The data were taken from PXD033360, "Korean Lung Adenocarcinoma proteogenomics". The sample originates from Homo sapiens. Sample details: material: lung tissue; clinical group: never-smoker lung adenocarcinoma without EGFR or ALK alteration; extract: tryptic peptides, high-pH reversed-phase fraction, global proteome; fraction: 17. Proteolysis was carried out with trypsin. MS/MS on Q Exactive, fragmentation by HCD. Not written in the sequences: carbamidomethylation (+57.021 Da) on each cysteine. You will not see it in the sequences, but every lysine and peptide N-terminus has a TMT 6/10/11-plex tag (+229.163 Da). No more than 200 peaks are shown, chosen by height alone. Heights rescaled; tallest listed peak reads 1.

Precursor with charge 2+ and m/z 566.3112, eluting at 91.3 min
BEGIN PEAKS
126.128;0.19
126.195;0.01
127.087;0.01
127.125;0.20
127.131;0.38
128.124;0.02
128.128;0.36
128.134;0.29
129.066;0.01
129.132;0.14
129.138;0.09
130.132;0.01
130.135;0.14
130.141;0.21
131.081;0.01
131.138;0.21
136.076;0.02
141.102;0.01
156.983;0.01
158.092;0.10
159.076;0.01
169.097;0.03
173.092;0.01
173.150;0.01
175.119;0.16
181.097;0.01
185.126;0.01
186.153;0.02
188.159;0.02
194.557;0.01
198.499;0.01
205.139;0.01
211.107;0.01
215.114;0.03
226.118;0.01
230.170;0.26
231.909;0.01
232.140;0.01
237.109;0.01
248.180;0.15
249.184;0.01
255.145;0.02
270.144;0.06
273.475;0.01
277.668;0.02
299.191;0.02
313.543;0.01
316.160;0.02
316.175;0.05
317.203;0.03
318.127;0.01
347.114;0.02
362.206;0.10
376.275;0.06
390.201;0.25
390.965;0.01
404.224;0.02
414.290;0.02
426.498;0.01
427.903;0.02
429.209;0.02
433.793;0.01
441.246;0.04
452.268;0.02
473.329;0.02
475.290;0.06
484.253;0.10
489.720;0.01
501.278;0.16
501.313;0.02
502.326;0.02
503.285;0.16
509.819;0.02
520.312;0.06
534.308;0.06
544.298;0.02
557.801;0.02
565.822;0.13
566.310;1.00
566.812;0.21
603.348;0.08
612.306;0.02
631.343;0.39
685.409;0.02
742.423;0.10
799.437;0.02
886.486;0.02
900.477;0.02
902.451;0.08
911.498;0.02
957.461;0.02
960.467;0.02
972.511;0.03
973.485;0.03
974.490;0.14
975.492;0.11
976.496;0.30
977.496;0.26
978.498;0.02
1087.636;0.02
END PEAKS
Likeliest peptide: CLQPATGR (0.99)
Modifications: only the fixed ones | Error: +0.8 ppm | Bonds covered: 7 of 7 | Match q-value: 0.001 | Precursor neutral mass: 1130.608 Da | Peptide ends: one end was not made by the enzyme | Stretches of unproven order: none
Labelled peaks: 566.310: prec^2; 631.343: b3; 127.131: reporter ion; 128.128: reporter ion; 128.134: reporter ion; 230.170: tag ion; 390.201: b1; 566.812: prec^2 13C; 130.141: reporter ion; 131.138: reporter ion; 127.125: reporter ion; 126.128: reporter ion; 175.119: y1; 501.278: y5; 503.285: b2; 130.135: reporter ion; 129.132: reporter ion; 158.092: y1-NH3; 742.423: y7; 484.253: y5-NH3; 362.206: a1; 129.138: reporter ion; 603.348: a3; 270.144: int(PAT); 475.290: a2; 215.114: y2-NH3; 169.097: int(PA); 404.224: y4; 900.477: b6; 799.437: b5; 612.306: y6-NH3; 557.801: prec-NH3^2; 316.160: y3-NH3; 128.124: reporter ion; 173.092: int(AT); 226.118: int(QP); 159.076: int(TG); 141.102: int(PA-CO); 232.140: y2; 130.132: reporter ion; 131.081: int(TG-CO)